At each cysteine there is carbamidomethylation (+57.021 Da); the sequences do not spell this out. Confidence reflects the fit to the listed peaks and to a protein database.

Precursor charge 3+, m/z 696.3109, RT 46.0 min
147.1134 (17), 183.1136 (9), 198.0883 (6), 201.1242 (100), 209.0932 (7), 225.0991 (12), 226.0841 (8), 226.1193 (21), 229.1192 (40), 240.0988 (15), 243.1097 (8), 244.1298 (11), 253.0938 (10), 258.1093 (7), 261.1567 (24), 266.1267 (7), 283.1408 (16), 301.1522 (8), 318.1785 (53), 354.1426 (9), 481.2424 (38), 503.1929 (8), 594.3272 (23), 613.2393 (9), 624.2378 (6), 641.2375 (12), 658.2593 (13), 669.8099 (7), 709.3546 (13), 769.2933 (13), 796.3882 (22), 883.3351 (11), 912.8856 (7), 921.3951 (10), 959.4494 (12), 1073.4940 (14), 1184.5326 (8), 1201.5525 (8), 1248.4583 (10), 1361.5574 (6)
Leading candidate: VEQNYDHQNYSDLYGNK
Match confidence: 0.99
Modifications: none
Molecular formula: C90H127N25O33
Calculated mass: 2085.9028 Da
Explained intensity: 73%
Residues the ladder does not order: V1-E2, Q3-D6
Assignments:
* 201.1242 = a2
* 318.1785 = y3
* 229.1192 = b2
* 481.2424 = y4
* 261.1567 = y2
* 594.3272 = y5
* 796.3882 = y7
* 147.1134 = y1
* 240.0988 = internal EQ-H2O
* 1073.4940 = y9
* 709.3546 = y6
* 959.4494 = y8
* 225.0991 = internal DH-CO
* 244.1298 = y2-NH3
* 253.0938 = internal DH
* 921.3951 = y15-NH3++
* 1184.5326 = y10-NH3
* 301.1522 = y3-NH3
* 243.1097 = internal QN
* 1201.5525 = y10
* 669.8099 = y11++
* 258.1093 = internal EQ
* 266.1267 = internal HQ

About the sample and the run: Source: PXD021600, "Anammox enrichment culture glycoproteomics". Species listed for the study: Candidatus Kuenenia stuttgartensis and Candidatus Brocadia sapporoensis. Sample details: material: enrichment culture biomass. Peptides were produced with trypsin as the protease. Measured on Q Exactive (HCD).